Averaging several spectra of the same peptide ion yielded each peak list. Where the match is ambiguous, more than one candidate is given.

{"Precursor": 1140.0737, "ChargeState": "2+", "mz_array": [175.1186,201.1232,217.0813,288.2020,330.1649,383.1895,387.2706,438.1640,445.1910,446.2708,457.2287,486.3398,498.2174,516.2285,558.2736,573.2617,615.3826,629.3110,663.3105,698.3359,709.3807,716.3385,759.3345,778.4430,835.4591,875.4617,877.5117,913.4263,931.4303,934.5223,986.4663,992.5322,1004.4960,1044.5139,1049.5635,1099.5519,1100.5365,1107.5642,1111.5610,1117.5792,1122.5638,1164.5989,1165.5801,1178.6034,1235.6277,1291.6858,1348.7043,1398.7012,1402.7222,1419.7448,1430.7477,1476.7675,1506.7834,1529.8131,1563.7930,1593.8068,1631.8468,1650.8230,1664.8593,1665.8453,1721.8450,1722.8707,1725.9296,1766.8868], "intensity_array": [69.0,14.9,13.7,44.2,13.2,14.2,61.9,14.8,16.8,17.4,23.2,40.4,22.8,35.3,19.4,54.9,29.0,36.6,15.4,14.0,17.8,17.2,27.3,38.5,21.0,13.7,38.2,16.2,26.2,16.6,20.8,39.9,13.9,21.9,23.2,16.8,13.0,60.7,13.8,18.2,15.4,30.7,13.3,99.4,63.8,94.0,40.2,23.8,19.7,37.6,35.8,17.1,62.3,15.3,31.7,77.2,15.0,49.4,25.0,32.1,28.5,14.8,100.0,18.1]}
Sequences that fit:
1. LDLDTASSQLAD[Carbamidomethyl]DVYEVVLR | moderate, 70%
2. LDLDTASSQLADD[Carbamidomethyl]VYEVVLR | very low, 30%
Protein's organism: Escherichia coli
Marked peaks under the best match: y1 = 175.1186, a2 = 201.1232, int DT = 217.0813, y2 = 288.2020, int LDT = 330.1649, y3 = 387.2706, int DLDT = 445.1910, b4 = 457.2287, y4 = 486.3398, b5 = 558.2736, y5 = 615.3826, b6 = 629.3110, b7-H2O = 698.3359, b7 = 716.3385, y6 = 778.4430, y7 = 877.5117, b9-H2O = 913.4263, b9 = 931.4303, y8 = 992.5322, b10 = 1044.5139, y9 = 1164.5989, y10 = 1235.6277, y11 = 1348.7043, y12 = 1476.7675, y13 = 1563.7930, y14 = 1650.8230, y15 = 1721.8450, y15+i = 1722.8707

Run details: Sample origin: Escherichia coli. Fragmentation type: HCD.